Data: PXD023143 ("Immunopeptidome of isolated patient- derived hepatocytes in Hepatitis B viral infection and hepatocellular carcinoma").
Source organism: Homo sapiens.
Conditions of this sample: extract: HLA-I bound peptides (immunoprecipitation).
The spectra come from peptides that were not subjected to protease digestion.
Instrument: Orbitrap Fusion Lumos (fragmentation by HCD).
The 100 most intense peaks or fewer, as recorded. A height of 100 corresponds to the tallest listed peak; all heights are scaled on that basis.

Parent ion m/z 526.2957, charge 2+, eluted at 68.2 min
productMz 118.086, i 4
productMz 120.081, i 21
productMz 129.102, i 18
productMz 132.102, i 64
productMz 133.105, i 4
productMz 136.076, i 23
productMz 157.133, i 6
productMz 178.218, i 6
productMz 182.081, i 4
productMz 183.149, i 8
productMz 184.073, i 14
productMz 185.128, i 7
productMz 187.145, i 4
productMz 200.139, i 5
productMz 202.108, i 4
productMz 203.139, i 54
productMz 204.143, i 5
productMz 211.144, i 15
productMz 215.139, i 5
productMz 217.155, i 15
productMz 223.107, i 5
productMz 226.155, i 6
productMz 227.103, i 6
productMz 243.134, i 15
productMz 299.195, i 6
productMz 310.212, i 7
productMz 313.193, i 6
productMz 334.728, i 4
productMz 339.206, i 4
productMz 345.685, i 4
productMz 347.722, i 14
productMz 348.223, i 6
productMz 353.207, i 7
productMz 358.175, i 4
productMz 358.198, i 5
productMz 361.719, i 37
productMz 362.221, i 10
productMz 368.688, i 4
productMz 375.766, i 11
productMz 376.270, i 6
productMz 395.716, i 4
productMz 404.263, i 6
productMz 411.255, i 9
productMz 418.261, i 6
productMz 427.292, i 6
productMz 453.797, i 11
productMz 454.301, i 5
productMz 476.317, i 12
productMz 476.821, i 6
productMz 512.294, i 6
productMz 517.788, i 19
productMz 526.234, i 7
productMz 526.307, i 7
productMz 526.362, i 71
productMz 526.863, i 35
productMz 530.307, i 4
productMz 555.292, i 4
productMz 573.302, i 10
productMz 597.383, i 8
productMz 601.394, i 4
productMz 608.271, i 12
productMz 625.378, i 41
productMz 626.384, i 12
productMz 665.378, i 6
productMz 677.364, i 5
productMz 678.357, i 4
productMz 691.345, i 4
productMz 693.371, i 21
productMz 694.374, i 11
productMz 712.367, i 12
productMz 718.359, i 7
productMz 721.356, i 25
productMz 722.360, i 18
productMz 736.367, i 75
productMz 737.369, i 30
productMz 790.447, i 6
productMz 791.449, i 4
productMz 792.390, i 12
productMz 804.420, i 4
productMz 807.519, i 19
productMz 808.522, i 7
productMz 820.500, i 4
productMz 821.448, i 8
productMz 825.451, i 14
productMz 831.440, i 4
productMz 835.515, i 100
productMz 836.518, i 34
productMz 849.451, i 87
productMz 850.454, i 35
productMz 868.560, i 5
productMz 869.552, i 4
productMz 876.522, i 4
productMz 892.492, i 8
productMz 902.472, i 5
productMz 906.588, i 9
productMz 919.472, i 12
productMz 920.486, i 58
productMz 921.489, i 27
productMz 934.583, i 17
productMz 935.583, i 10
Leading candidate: KPPYSYIAL
ID confidence: very strong
Modified residues: none
Formula: C52H78N10O13
Calculated monoisotopic mass: 1050.5750 Da
Precursor error: +1.8 ppm
Bond coverage: 5 of 8
Observed mass: 1050.577 Da
Order taken from the database: K1-P2, P3-S5
Identified fragments: 132.102 = y1, 133.105 = y1 isotope, 136.076 = Imm-Y, 185.128 = y2-18, 203.139 = y2, 204.143 = y2 isotope, 226.155 = b2, 358.175 = int PPY, 368.688 = b6^2, 555.292 = b5-18, 573.302 = b5, 608.271 = int PPYSY, 718.359 = b6-18, 721.356 = int PPYSYI, 722.360 = int PPYSYI isotope, 736.367 = b6, 737.369 = b6 isotope, 831.440 = b7-18, 849.451 = b7, 850.454 = b7 isotope, 892.492 = a8, 902.472 = b8-18, 920.486 = b8, 921.489 = b8 isotope